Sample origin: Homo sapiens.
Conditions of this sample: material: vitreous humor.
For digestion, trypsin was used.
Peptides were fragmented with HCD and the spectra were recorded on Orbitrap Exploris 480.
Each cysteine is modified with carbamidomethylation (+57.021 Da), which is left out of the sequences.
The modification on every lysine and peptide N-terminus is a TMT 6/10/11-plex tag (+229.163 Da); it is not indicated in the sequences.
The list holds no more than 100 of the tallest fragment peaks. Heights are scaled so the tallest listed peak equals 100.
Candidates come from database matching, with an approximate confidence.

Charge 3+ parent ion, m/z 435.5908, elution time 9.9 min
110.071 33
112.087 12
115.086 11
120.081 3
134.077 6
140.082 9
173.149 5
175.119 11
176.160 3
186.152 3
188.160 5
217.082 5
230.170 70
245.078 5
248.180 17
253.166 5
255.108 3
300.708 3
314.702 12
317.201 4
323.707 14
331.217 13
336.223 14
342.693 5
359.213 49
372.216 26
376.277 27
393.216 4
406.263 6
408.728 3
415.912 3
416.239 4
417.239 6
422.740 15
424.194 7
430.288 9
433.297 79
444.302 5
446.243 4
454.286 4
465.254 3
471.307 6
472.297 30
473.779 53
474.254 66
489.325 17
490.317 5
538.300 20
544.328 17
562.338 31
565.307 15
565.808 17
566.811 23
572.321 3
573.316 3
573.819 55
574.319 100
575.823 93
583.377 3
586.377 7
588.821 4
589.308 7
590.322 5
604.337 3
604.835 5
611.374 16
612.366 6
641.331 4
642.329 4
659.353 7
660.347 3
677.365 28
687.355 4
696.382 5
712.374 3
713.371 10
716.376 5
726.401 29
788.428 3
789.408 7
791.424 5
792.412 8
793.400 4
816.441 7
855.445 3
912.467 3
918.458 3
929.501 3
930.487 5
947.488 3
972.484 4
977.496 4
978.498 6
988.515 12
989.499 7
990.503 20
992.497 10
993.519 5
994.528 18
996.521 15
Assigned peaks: 376.277 (y1), 433.297 (y2), 562.338 (y3), 677.365 (y4), 417.239 (y5^2+), 473.779 (y6^2+), 359.213 (b1), 472.297 (b2), 314.702 (b3^2+), 372.216 (b4^2+), 544.328 (y3-H2O), 659.353 (y4-H2O), 660.347 (y4-NH3), 816.441 (y5-NH3), 408.728 (y5-NH3^2+), 454.286 (b2-H2O), 611.374 (b3-NH3), 726.401 (b4-NH3), 855.445 (b5-NH3), 912.467 (b6-NH3), 331.217 (a1), 444.302 (a2), 112.087 (Imm-R-NH3), 230.170 (whole tag)
Best candidate: ELRDEGK
Estimated probability: 99%
Competing matches: -
Error: +0.3 ppm
Matched intensity: 38%
Protein's organism: Homo sapiens
Order not fixed by the main ion series: none